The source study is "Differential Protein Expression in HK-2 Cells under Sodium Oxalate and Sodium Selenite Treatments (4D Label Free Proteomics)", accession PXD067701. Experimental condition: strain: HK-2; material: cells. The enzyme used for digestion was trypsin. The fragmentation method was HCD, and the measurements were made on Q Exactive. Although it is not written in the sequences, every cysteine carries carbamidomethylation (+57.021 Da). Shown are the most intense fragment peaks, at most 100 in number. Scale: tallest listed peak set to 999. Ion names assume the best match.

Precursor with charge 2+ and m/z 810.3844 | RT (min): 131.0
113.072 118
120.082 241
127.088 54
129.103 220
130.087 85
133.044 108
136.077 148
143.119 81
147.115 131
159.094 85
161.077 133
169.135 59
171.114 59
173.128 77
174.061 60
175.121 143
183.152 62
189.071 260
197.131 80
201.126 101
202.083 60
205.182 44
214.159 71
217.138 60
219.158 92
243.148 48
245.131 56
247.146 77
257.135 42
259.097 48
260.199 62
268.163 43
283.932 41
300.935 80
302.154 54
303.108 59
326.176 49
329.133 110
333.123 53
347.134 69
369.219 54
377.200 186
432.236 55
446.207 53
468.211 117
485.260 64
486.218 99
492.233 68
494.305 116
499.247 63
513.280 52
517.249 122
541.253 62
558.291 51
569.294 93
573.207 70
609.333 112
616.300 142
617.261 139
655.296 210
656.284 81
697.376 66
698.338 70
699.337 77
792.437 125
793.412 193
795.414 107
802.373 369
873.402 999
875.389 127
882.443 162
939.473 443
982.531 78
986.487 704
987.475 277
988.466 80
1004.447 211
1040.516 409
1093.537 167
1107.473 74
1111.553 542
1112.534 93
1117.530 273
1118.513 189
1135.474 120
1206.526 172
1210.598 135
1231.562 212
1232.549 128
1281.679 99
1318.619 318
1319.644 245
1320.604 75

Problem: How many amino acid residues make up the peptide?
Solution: 14 residues long.

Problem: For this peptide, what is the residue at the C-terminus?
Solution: Arginine (R)

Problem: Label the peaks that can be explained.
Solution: 873.402 = y7; 986.487 = y8; 802.373 = y6; 1318.619 = y11; 1117.530 = y9; 189.071 = b2; 120.082 = immonium F; 1231.562 = y10; 655.296 = y5; 377.200 = y3; 136.077 = immonium Y; 175.121 = y1; 616.300 = y10 2+; 617.261 = b6-NH3; 161.077 = a2; 492.233 = y4; 302.154 = b3

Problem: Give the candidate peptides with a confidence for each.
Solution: GMLSNMIAFYDMAR - near certain, 99%

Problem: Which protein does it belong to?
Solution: V-type proton ATPase catalytic subunit A (ATP6V1A, P38606), residues 539 to 552.